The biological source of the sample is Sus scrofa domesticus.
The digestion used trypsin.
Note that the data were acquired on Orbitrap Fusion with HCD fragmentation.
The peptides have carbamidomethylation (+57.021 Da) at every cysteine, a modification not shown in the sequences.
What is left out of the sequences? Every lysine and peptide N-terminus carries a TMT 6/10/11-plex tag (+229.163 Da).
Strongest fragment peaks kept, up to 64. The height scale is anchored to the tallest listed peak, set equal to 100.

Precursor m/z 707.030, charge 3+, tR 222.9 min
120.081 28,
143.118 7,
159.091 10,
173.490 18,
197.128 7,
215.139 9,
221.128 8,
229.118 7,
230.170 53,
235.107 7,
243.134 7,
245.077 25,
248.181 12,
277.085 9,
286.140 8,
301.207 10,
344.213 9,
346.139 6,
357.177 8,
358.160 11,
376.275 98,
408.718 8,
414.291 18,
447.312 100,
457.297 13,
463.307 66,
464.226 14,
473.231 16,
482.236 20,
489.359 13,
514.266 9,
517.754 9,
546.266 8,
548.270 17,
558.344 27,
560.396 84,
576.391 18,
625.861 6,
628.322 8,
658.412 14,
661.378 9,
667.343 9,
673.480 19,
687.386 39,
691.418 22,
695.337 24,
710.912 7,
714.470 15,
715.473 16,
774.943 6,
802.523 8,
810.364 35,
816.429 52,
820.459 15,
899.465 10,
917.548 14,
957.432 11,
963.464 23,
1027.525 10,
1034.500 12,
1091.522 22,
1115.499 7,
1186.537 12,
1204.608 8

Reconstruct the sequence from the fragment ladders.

Charge 3+ and m/z 707.030 put the neutral mass of the precursor at 2118.068 Da.

Here is the y series, read from the C-terminus and starting from water plus a proton (19.018):
y1 376.275: +357.257 = K(+229.16)
y2 463.307: +87.032 = S
y3 576.391: +113.084 = L/I
y4 691.418: +115.027 = D
y5 820.459: +129.041 = E
Intact peptide (MH+) less the final y ion: 1298.62 = an unread stretch

b-ion series, N-terminus onward, starting at 1.007 (a proton):
b? 548.270: +547.263 = an unread stretch
b? 695.337: +147.067 = F
b? 810.364: +115.027 = D
b? 957.432: +147.068 = F
b? 1115.499: +158.067 = a gap that fits A + S, or G + T (order open)
b? 1186.537: +71.038 = A

The complement of y 820.459 lies 113.09 from b 1186.537: L/I

Together the steps give {547.263}FDF{158.067}ALEDLSK, with each open stretch written as its mass. Mass does not tell L from I, so L stands for either.

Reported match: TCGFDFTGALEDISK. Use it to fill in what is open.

The gap of 547.263 is [TMT6plex]-TC[Carbamidomethyl]G, calculated 547.263.
The gap of 158.067 is TG, calculated 158.069.
Whole peptide: calculated 2118.071 Da, measured 2118.068.

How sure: high, 99%
Labelled peaks: 120.081 (imm F) | 230.170 (whole tag) | 358.160 (int(LED)) | 376.275 (y1) | 463.307 (y2) | 548.270 (b3) | 576.391 (y3) | 667.343 (a4) | 691.418 (y4) | 695.337 (b4) | 810.364 (b5) | 820.459 (y5) | 957.432 (b6) | 1115.499 (b8) | 1186.537 (b9)
Probably co-isolated: NLTEEM[Oxidation]AGLDEIIAK, charge 3, m/z 707.72; its peaks: 447.312 (y2) | 457.297 (b2) | 558.344 (b3) | 560.396 (y3) | 673.480 (y4) | 687.386 (b4) | 802.523 (y5) | 816.429 (b5) | 917.548 (y6) | 963.464 (b6) | 1034.500 (b7) | 1091.522 (b8) | 1204.608 (b9)